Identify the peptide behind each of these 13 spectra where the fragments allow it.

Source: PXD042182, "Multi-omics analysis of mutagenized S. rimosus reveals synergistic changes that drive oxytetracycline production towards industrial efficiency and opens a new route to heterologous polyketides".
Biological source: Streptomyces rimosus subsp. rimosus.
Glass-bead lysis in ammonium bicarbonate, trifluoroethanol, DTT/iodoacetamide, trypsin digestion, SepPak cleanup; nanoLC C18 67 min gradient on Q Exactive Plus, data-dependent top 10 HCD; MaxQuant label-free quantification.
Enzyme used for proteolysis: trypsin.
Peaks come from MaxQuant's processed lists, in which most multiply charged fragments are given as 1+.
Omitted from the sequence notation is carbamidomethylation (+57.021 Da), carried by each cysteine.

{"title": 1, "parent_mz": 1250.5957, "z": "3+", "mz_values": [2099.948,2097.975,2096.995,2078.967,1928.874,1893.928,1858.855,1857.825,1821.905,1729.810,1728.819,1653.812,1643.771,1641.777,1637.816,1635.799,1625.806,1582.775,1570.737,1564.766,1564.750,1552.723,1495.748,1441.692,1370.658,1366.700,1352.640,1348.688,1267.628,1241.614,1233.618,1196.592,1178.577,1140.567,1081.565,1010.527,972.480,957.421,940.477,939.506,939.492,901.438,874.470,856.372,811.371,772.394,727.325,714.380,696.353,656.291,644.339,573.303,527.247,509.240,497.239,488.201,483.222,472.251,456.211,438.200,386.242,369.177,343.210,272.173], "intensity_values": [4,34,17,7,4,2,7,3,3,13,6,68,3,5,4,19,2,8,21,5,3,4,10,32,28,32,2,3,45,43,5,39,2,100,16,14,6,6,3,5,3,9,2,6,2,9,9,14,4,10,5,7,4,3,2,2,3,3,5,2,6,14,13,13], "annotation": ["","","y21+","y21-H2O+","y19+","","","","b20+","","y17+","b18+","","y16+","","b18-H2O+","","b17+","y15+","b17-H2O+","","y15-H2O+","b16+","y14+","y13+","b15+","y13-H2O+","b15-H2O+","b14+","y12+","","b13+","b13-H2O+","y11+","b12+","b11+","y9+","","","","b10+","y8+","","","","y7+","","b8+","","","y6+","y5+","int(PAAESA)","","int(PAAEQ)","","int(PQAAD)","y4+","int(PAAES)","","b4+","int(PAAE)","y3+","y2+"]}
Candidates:
  K[+14.0157]ATAPSGSPQAADAVESAPAAESAEAETPAAEQATEAPR (very likely, 85%)

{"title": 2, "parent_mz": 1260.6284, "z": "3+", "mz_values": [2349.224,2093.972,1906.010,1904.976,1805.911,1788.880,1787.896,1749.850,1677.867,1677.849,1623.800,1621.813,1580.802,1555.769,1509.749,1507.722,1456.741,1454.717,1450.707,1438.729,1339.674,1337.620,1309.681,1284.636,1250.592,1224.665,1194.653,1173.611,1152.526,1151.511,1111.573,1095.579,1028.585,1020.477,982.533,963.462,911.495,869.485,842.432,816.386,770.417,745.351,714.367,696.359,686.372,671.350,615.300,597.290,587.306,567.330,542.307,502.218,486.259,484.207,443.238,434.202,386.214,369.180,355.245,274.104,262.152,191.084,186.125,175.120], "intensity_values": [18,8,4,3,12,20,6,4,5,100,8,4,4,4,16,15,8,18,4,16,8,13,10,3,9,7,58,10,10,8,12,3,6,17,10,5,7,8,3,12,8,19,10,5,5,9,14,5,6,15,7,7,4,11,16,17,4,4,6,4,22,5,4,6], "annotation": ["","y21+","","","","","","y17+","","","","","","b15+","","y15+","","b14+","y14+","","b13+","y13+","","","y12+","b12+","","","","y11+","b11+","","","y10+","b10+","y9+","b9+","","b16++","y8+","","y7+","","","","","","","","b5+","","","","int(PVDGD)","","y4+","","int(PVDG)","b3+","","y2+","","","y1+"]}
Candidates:
  VVRPDGSTVAELDDTKGGTEELGLSVMGFAPVDGDSR selected as M+3 (very likely, 90%)

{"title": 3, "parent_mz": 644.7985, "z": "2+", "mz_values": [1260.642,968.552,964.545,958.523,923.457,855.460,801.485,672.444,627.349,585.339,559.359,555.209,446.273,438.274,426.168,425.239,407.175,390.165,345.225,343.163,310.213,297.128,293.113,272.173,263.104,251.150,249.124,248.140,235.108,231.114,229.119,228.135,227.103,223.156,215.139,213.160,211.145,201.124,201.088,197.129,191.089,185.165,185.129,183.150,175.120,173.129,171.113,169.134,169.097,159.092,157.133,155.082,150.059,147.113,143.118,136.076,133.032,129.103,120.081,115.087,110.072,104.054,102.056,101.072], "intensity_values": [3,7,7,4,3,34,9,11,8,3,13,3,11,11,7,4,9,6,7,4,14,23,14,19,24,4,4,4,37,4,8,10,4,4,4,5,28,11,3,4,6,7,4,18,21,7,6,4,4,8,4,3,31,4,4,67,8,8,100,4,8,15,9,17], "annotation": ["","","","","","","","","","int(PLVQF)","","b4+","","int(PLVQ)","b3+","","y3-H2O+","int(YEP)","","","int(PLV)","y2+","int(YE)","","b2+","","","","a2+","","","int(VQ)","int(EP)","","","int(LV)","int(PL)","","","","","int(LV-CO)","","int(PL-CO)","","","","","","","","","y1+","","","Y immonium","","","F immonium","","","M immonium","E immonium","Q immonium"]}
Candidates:
  DFYEPLVQFM (likely, 65%)

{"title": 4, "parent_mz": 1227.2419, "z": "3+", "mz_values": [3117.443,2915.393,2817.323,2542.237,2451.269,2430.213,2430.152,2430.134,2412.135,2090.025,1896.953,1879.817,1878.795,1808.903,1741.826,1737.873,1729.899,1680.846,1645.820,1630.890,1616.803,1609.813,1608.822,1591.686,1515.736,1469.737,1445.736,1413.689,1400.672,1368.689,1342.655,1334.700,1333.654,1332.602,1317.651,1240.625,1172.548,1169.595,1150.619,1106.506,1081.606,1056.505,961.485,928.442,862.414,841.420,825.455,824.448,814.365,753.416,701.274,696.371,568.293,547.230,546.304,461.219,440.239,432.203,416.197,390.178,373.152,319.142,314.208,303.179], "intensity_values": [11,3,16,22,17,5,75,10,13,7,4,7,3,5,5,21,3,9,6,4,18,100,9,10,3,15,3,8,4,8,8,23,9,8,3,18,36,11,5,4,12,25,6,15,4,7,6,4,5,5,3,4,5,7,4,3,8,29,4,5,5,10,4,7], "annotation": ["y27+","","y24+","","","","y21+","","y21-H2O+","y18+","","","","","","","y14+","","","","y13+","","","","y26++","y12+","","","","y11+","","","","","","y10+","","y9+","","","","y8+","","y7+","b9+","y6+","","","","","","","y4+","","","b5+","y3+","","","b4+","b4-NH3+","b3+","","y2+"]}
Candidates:
  GNFAATSNVCNLPNESSGEIFTQAIQSCLQHQR selected as M+1 (near certain, 99%)

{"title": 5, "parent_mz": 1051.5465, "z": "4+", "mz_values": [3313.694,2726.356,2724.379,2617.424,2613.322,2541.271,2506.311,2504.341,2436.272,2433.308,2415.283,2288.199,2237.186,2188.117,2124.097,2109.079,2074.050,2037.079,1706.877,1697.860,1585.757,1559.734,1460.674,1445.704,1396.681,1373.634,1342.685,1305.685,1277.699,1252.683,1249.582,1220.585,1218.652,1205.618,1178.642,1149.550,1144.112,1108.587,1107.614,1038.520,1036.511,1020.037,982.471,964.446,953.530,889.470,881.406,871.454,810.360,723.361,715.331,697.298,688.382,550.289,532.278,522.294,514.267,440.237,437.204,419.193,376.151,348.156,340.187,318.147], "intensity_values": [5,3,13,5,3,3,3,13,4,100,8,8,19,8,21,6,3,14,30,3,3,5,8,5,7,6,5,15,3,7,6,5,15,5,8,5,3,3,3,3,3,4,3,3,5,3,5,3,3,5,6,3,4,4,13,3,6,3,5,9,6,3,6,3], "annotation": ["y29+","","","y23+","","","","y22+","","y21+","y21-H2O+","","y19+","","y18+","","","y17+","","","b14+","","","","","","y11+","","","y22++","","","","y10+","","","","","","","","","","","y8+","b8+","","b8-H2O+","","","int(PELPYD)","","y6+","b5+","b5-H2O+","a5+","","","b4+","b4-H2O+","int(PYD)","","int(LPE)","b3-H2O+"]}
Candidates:
  ATYTLPELPYDYSALAPVISPEIIELHHDKHHAAYVK selected as M+1 (very likely, 90%)

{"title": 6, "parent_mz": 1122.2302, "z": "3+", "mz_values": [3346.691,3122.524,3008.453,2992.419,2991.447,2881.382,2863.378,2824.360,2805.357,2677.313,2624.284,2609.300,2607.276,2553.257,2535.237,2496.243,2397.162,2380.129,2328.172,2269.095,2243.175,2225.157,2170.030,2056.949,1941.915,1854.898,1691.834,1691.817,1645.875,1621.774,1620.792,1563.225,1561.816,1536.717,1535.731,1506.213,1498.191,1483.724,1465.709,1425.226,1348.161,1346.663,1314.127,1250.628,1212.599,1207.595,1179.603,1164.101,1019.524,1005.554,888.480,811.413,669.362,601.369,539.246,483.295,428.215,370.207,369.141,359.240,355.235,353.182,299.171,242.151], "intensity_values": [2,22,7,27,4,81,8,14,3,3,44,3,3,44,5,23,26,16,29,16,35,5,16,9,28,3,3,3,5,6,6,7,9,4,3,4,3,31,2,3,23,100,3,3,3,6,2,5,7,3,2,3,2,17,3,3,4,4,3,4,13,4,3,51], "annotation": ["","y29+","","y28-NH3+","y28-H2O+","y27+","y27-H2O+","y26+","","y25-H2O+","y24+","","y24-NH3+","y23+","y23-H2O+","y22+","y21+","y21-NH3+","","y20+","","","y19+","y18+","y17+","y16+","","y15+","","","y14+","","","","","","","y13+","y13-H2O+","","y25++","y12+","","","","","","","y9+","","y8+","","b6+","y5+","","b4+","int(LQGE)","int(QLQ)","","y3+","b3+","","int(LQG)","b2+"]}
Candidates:
  LQLQGEAAGVQVIDSYAHHPTEMTADLEAIR selected as M+1 (near certain, 99%)

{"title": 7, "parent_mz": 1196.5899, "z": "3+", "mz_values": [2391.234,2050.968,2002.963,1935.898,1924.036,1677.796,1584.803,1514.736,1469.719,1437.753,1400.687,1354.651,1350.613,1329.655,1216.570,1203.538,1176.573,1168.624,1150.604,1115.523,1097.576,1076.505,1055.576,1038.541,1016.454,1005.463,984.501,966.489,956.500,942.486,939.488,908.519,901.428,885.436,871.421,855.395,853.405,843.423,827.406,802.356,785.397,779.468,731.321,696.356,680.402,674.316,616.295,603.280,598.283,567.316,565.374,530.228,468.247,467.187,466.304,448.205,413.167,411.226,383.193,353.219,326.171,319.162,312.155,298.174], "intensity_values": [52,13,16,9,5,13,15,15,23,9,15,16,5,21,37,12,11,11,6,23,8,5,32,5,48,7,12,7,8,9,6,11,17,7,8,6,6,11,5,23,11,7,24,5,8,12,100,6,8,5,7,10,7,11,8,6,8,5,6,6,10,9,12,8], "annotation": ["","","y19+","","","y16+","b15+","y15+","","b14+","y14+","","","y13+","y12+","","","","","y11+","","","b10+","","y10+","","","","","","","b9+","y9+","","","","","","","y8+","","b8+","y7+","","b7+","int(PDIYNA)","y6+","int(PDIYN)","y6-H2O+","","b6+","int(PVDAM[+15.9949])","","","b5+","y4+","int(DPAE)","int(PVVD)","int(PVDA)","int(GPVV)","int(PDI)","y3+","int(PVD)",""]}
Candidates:
  VIGPVVDVEFPVDAM[+15.9949]PDIYNALTVDVADPAEDGK selected as M+1 (near certain, 99%)

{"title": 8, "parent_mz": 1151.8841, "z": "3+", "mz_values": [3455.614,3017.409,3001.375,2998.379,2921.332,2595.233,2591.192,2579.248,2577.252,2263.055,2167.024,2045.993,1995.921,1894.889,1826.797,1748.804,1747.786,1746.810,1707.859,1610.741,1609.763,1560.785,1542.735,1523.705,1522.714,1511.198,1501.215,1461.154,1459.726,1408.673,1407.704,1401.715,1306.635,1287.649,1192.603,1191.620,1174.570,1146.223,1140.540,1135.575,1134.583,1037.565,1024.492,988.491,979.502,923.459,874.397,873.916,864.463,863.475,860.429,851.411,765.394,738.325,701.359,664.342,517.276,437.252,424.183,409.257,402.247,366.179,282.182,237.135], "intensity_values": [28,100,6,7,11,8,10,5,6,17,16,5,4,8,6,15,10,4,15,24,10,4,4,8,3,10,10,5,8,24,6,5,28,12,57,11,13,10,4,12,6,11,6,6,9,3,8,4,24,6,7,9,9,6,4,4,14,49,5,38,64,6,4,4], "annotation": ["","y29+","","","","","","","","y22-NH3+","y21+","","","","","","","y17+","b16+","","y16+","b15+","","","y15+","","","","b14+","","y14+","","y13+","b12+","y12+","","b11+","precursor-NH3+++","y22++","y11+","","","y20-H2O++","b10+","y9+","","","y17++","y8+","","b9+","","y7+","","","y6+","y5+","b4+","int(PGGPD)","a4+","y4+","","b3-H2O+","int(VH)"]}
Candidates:
  VTVHPGGPDQWITATFHSDTNGGVDVTFN[+0.9840]GAVR (near certain, 99%)

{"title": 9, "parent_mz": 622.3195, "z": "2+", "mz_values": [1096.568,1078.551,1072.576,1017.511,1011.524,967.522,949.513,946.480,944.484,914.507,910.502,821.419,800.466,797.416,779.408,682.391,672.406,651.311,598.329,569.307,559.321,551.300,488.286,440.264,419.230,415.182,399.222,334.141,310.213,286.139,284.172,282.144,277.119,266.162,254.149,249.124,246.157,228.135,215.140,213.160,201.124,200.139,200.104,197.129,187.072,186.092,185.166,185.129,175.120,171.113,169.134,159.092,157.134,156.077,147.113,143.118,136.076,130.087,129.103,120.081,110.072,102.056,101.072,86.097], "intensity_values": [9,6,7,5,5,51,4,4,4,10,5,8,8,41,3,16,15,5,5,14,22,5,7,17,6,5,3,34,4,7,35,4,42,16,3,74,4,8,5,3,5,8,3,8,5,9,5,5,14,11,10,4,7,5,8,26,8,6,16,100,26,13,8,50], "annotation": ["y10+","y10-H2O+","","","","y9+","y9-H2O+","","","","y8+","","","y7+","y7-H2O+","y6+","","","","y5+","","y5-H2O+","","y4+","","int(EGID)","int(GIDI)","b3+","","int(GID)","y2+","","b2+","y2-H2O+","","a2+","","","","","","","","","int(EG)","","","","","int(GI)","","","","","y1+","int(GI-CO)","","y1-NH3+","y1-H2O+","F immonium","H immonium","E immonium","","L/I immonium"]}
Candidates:
  FEGIDIEGVHK (near certain, 99%)

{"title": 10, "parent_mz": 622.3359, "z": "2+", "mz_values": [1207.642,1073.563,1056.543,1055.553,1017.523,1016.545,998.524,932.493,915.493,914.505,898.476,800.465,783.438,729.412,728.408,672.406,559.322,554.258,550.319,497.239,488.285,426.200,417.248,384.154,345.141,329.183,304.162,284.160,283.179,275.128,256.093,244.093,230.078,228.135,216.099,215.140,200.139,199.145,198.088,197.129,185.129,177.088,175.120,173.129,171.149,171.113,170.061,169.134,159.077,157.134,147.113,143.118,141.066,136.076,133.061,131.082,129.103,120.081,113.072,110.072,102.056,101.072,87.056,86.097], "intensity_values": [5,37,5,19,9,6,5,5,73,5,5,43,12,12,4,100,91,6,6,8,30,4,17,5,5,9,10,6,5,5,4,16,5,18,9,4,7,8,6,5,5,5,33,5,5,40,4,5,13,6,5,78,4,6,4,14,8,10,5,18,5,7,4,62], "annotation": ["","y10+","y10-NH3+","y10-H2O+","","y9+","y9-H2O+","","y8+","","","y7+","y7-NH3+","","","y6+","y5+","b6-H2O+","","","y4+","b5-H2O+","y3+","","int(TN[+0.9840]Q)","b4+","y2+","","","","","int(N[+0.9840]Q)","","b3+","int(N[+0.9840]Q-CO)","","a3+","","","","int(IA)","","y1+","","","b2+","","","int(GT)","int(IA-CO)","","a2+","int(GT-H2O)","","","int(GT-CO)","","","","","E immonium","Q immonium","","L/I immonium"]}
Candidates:
  GLGTN[+0.9840]QIAALER (near certain, 99%)

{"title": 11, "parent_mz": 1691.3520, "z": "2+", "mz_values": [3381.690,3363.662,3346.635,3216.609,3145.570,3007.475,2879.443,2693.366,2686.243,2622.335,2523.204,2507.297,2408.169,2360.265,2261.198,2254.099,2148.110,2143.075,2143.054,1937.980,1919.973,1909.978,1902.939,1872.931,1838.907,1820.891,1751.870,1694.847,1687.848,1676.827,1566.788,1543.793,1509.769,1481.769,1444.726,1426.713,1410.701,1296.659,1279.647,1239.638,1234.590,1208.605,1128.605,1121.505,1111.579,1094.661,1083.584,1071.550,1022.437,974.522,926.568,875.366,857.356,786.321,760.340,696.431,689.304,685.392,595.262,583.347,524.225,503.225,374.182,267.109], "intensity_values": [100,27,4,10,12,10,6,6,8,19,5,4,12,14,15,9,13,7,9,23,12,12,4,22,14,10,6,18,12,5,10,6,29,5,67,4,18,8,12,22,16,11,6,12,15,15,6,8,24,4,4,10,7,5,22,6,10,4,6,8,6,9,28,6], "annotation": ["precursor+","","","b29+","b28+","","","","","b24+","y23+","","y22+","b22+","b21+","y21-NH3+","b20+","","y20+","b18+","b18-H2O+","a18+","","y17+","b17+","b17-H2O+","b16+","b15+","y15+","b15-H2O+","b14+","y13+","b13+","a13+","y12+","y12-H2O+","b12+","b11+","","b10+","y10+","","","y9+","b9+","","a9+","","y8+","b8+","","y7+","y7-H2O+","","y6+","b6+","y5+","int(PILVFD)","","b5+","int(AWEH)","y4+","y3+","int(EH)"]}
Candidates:
  LIVEQIYDHQGNVGQGSVPILVFDAWEHAF (near certain, 99%)

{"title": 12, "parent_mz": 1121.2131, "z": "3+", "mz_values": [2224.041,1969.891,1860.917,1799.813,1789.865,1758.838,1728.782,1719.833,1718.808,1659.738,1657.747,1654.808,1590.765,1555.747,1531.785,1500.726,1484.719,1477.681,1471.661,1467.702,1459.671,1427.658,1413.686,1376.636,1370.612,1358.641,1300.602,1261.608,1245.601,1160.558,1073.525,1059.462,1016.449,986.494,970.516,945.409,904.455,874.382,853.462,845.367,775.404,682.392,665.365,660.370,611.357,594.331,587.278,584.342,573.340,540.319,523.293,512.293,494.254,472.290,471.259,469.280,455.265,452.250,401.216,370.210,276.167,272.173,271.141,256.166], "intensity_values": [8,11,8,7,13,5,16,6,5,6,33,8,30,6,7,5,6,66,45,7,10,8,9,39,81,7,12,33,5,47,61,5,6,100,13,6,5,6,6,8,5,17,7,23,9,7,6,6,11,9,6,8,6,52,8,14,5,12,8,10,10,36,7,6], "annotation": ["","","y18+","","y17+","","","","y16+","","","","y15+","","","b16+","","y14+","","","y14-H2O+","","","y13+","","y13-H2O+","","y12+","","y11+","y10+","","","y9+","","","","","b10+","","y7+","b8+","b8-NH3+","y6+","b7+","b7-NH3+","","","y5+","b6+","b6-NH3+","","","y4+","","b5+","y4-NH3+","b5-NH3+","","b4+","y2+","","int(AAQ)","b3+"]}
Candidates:
  GVVNVAAAGNSNM[+15.9949]DLAAAQLTDTSSPNDSTPVTR selected as M+1 (very likely, 95%)

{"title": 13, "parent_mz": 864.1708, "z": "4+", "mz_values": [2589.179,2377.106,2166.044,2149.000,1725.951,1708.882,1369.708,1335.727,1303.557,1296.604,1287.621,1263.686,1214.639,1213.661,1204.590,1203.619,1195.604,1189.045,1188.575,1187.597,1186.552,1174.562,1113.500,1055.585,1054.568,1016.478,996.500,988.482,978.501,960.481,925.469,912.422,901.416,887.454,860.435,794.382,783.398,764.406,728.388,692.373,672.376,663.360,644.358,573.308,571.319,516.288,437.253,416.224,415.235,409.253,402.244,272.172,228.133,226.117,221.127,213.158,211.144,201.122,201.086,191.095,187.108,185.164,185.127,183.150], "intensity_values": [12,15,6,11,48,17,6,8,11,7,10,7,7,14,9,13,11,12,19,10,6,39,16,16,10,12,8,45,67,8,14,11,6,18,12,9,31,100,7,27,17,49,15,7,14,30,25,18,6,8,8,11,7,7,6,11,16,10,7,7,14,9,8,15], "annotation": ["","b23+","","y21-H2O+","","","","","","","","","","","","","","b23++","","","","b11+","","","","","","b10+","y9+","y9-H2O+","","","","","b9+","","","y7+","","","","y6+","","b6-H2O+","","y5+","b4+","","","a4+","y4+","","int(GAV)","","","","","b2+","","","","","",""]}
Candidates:
  VTVHPGGPDQWITATFHSDTN[+0.9840]GGVDVTFNGAVR (toss-up, 60%)
  VTVHPGGPDQWITATFHSDTNGGVDVTFNGAVR selected as M+1 (long shot, 30%)